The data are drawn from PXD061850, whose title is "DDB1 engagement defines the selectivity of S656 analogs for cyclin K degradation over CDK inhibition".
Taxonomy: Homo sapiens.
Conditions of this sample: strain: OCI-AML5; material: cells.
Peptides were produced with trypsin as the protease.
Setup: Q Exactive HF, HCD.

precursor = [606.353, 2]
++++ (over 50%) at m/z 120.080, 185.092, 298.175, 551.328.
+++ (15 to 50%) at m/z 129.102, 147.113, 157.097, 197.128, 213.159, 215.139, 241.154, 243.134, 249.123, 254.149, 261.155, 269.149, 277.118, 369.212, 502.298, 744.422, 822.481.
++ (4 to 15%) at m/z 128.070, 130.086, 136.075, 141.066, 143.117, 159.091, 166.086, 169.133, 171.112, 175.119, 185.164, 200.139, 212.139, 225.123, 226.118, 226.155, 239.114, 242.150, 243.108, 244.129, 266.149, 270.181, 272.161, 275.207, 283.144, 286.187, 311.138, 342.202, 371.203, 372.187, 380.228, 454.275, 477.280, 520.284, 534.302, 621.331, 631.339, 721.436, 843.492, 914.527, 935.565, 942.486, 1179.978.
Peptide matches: {"[Delta:H(2)C(2)]-TGLAVLELQNK": "85%"}
Mods: an acetaldehyde adduct on the N-terminus; Share of listed intensity explained: 42%; Bond coverage: 9 of 10; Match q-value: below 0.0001; Organism: Homo sapiens; Measured neutral mass: 1210.691 Da; Order not fixed by the main ion series: L8-Q9
Fragment ions: 128.070 -> b1, 129.102 -> y1-H2O, 130.086 -> y1-NH3, 147.113 -> y1, 157.097 -> a2, 185.092 -> b2, 242.150 -> GLA internal, 244.129 -> y2-NH3, 261.155 -> y2, 270.181 -> a3, 298.175 -> b3, 342.202 -> VLE internal, 369.212 -> b4, 371.203 -> y3-H2O, 372.187 -> y3-NH3, 502.298 -> y4, 534.302 -> y10-NH3²⁺, 631.339 -> y5, 744.422 -> y6, 843.492 -> y7, 914.527 -> y8